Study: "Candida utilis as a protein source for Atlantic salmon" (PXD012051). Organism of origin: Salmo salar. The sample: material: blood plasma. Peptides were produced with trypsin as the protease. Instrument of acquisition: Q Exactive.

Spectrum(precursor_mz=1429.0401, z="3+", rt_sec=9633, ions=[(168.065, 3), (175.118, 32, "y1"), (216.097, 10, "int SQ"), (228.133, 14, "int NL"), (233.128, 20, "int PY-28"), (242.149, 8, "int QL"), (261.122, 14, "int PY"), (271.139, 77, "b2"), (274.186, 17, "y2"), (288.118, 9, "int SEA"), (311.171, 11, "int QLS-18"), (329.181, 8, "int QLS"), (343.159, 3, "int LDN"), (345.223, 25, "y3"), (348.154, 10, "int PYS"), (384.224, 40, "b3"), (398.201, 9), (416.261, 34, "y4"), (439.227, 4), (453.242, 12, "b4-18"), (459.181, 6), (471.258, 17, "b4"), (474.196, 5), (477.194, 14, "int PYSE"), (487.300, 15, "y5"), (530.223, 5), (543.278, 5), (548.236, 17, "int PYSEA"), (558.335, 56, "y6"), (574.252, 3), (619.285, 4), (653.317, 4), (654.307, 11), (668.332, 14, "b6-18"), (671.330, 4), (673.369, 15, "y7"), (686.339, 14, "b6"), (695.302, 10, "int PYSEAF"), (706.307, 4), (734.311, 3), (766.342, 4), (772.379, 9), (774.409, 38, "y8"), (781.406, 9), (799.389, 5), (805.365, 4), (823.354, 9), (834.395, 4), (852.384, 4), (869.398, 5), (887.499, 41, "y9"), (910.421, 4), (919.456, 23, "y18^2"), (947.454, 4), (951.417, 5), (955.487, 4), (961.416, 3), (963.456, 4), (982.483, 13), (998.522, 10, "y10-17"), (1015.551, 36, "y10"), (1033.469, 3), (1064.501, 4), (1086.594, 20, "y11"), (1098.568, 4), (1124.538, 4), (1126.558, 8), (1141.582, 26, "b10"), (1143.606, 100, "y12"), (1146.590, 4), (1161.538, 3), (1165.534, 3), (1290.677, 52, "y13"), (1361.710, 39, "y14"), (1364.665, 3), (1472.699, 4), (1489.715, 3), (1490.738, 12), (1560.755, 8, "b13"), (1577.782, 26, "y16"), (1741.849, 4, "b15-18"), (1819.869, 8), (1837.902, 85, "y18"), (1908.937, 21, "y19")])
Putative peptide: (carb)-VQLSQSLDNLQQYAQTTSQSLAPYSEAFGAQLTDAAAAVR
Match confidence: favoured